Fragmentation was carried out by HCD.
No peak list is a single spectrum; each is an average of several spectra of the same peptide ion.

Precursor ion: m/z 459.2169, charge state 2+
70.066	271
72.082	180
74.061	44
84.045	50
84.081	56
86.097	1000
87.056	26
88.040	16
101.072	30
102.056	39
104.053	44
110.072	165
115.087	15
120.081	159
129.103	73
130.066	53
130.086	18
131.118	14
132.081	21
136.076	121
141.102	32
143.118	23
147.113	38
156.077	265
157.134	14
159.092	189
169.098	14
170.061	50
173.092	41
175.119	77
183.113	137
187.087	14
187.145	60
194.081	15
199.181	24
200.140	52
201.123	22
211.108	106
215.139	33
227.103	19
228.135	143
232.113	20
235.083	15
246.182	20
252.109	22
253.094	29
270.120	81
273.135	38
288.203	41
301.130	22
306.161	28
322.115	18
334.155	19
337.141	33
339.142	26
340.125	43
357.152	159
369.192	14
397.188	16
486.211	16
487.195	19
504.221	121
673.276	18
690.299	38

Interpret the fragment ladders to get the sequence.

The precursor at m/z 459.2169 with charge 2+ has a neutral mass of 916.419 Da.

From a start of water plus a proton (19.018), the y ions read from the C-terminal end:
y1 156.077: +137.059 = H
y2 270.120: +114.043 = N
y3 357.152: +87.032 = S
y4 504.221: +147.069 = F
y5 690.299: +186.078 = W
From the last y ion to the intact peptide (MH+): 227.13 = maybe A + R, or L/I + N, or Q + V; order not shown

These steps get as far as {227.13}WFSNH, leaving the gaps open.

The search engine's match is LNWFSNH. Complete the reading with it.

- LN: calculated 227.127, observed 227.13
Total: 916.419 Da calculated, 916.419 Da from the precursor.

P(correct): 99%
Peak assignments: 86.097 -> Imm-L/I, 87.056 -> Imm-N, 110.072 -> Imm-H, 120.081 -> Imm-F, 156.077 -> y1, 159.092 -> Imm-W, 200.140 -> a2, 211.108 -> b2-NH3, 228.135 -> b2, 252.109 -> y2-H2O, 253.094 -> y2-NH3, 270.120 -> y2, 273.135 -> int NW-CO, 301.130 -> int NW, 306.161 -> int WF-CO, 334.155 -> int WF, 337.141 -> y5-NH3²⁺, 339.142 -> y3-H2O, 340.125 -> y3-NH3, 357.152 -> y3, 397.188 -> b3-NH3, 486.211 -> y4-H2O, 487.195 -> y4-NH3, 504.221 -> y4, 673.276 -> y5-NH3, 690.299 -> y5